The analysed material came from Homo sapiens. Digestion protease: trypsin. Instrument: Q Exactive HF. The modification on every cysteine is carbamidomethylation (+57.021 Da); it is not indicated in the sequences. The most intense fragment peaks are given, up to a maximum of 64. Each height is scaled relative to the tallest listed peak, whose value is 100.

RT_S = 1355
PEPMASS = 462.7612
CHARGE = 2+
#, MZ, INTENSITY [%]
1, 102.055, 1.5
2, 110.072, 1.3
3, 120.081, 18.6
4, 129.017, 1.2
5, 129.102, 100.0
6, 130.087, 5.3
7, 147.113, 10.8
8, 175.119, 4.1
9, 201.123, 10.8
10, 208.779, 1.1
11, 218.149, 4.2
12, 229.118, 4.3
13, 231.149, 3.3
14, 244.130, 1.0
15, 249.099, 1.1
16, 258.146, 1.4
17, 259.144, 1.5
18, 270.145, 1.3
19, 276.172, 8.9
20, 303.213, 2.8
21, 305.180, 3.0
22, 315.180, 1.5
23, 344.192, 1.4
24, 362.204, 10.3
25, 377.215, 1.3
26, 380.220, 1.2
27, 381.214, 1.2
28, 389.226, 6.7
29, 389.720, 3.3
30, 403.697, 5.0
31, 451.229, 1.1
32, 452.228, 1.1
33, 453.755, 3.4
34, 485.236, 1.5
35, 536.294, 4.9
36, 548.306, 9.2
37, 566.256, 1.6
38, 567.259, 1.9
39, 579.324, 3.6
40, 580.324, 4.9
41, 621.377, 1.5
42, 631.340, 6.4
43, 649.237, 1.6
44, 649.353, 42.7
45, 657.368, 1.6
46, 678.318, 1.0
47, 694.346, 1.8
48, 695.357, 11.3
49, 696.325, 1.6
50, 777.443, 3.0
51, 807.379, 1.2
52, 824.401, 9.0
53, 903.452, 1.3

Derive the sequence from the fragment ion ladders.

For the precursor at m/z 462.7612 in charge state 2+, the neutral mass is 923.508 Da.

y fragments, read from the C-terminus, starting with one water and one proton (19.018):
y1 147.113: +128.095 = K
y2 218.149: +71.036 = A
y3 305.180: +87.031 = S
y4 362.204: +57.024 = G
y6 548.306: +186.102 = a gap consistent with S + V
y7 649.353: +101.047 = T
y8 777.443: +128.090 = K
Gap between the last y ion and the whole peptide (MH+): 147.07 = F

b series read N-terminus first; origin at a proton (1.007):
b2 276.172: +275.165 = a gap consistent with F + K
b3 377.215: +101.043 = T

Reading, N- to C-terminus: FKT<186.102>GSAK (unresolved stretches are given as masses).

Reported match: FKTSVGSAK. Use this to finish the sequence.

The gap of 186.102 is SV, calculated 186.100.
Calculated mass 923.508 Da; observed 923.508 Da.

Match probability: 99%
Identified fragments: 129.102 -> y1-18, 649.353 -> y7, 120.081 -> immonium F, 201.123 -> y2-17, 147.113 -> y1, 362.204 -> y4, 548.306 -> y6, 276.172 -> b2, 389.226 -> y8^2+, 631.340 -> y7-18, 130.087 -> y1-17, 218.149 -> y2, 453.755 -> prec-18^2+, 305.180 -> y3, 777.443 -> y8, 259.144 -> b2-17, 344.192 -> y4-18, 377.215 -> b3, 380.220 -> y8-18^2+, 244.130 -> int. SVG